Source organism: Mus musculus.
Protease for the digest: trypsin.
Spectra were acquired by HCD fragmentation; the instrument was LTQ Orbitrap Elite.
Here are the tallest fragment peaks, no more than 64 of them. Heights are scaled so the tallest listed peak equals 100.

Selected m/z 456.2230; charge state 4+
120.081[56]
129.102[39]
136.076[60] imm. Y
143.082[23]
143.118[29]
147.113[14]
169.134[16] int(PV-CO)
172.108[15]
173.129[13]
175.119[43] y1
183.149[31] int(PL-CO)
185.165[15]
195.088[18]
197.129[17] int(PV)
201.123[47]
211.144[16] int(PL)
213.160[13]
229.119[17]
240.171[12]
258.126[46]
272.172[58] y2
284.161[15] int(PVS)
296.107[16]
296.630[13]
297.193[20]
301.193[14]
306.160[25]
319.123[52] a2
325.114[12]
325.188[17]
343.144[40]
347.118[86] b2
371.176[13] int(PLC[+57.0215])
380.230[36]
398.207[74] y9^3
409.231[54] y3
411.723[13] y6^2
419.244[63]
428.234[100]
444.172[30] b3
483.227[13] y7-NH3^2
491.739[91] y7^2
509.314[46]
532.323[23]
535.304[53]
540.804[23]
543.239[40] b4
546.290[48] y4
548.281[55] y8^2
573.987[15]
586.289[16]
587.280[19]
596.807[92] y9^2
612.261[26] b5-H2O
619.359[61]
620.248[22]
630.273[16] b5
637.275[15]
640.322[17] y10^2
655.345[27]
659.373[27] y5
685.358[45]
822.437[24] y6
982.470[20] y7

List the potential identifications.
C[+57.0215]WPVSPLC[+57.0215]YLHHPR
Probability correct: 0.99
Lower-ranked matches: none